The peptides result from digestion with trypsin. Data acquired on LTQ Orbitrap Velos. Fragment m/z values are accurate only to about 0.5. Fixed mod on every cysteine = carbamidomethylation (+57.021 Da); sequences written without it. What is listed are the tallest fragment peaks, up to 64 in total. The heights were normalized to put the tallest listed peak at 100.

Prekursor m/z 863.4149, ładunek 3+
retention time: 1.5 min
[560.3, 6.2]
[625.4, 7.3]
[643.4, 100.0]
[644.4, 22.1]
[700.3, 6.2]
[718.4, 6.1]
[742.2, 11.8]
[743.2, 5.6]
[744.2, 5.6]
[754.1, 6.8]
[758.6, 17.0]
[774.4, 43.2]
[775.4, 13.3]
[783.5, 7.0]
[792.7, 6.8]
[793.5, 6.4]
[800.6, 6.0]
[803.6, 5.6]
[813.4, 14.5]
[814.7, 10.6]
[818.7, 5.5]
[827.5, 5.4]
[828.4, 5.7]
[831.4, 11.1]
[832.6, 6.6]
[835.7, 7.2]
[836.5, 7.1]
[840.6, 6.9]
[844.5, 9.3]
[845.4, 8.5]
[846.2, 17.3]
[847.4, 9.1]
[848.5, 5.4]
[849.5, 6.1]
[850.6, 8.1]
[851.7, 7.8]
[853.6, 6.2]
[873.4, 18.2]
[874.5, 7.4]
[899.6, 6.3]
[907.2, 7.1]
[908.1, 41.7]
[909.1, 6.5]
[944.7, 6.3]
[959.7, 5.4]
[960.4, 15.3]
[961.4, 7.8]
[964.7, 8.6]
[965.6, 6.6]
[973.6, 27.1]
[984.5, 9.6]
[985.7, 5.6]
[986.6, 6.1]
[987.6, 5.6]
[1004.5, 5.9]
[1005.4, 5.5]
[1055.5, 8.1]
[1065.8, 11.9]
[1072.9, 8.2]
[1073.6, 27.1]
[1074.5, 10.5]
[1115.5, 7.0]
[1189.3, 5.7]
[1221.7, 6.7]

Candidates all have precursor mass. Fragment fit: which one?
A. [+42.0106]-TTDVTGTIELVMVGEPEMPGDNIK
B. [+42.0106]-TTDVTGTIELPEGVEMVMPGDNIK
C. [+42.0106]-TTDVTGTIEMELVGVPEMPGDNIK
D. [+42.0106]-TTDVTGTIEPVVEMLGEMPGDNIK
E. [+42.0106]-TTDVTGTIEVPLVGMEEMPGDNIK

[+42.0106]-TTDVTGTIELPEGVEMVMPGDNIK, choice B. Matches (b and y ions) = 12 for A, 14 for B, 10 for C, 11 for D and 10 for E.

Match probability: 0.99
Assignments: 560.3: b5; 625.4: y6-H2O; 643.4: y6; 644.4: y6 13C; 700.3: b7-H2O; 718.4: b7; 758.6: y14++; 774.4: y7; 775.4: y7 13C; 813.4: b8-H2O; 831.4: b8; 832.6: b8 13C; 873.4: y8; 874.5: y8 13C; 908.1: b17++; 960.4: b9; 961.4: b9 13C; 973.6: b18++; 1004.5: y9; 1055.5: b10-H2O; 1065.8: y20++; 1073.6: b10; 1074.5: b10 13C